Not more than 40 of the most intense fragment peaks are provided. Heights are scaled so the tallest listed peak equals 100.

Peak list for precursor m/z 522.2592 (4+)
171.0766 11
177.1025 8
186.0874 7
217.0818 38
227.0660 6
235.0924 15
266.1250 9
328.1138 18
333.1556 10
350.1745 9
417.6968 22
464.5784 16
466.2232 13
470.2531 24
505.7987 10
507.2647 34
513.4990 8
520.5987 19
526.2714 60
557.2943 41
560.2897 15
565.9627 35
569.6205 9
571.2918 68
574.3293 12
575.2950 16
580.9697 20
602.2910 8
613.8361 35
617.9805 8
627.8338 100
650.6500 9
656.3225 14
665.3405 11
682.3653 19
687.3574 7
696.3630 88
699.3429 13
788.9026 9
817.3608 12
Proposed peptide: EDRRYNPPIIHQGFQDT
Assignment confidence: near certain, 99%
PTMs: none; Molecular formula: C91H136N28O29; Theoretical neutral mass: 2085.0028 Da; Mass error: +2.3 ppm; Matched intensity: 62%; Species: Mus musculus
Matched peaks:
235.0924 y2
417.6968 b6++
466.2232 b7++
571.2918 b9++
627.8338 b10++
696.3630 b11++
464.5784 b11+++
507.2647 b12+++
788.9026 b13++
526.2714 b13+++
575.2950 b14+++
617.9805 b15+++
656.3225 b16+++
227.0660 b2-H2O
817.3608 b6-NH3
687.3574 b11-H2O++
217.0818 a2
186.0874 int(QG)
266.1250 int(HQ)
333.1556 int(QGF)

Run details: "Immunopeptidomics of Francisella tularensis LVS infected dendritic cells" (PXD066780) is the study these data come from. Measurement was carried out with no protease digestion. MS instrument: Q Exactive.